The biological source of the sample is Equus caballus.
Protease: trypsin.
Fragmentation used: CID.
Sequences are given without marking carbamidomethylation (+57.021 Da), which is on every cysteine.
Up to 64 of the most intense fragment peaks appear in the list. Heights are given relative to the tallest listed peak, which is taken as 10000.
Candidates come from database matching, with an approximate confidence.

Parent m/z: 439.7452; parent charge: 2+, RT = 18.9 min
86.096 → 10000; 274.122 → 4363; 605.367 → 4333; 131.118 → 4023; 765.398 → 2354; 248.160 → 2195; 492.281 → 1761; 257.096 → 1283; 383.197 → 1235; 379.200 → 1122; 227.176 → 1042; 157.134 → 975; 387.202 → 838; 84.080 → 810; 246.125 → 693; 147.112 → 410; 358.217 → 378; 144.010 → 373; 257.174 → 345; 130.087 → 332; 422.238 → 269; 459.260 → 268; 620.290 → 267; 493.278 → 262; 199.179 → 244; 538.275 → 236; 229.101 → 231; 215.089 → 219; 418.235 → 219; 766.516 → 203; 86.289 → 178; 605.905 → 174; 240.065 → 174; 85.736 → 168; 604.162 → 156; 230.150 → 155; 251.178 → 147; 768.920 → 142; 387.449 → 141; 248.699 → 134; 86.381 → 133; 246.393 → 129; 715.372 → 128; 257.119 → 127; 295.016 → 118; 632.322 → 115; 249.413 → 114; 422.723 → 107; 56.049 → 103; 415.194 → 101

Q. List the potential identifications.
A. {"LCLIMTK": 0.99}

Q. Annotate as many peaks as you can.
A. Imm-L/I at 86.096, b2 at 274.122, y5 at 605.367, y6 at 765.398, y2 at 248.160, y4 at 492.281, y3 at 379.200, int LI at 227.176, b3 at 387.202, Imm-K-NH3 at 84.080, a2 at 246.125, y1 at 147.112, int LIM at 358.217, y1-NH3 at 130.087, int LIMT at 459.260, int LI-CO at 199.179, y2-H2O at 230.150

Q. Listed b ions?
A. b2 and b3.

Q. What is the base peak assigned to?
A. Ion: Imm-L/I. m/z: 86.096. Corresponds to the immonium ion of leucine or isoleucine.